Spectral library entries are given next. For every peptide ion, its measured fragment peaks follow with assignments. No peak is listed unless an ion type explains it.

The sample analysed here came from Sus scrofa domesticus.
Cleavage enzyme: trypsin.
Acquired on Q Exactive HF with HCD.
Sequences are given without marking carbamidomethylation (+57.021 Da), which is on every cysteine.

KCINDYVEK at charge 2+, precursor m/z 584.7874
MZ:1040.467 I:377 ion:y8; MZ:880.436 I:286 ion:y7; MZ:862.434 I:87 ion:y7-H2O;
MZ:794.354 I:199 ion:b6; MZ:767.352 I:196 ion:y6; MZ:631.287 I:293 ion:b5;
MZ:614.258 I:96 ion:b5-NH3; MZ:576.276 I:105 ion:precursor-NH3^2; MZ:538.283 I:186 ion:y4;
MZ:503.188 I:168 ion:CIND internal; MZ:492.209 I:96 ion:NDYV internal; MZ:393.140 I:164 ion:NDY internal;
MZ:276.156 I:224 ion:y2; MZ:258.144 I:413 ion:y2-H2O; MZ:147.113 I:375 ion:y1;
MZ:136.076 I:288 ion:Y immonium; MZ:130.086 I:350 ion:y1-NH3; MZ:129.102 I:999 ion:y1-H2O;
MZ:101.108 I:81 ion:a1
Reliability: very strong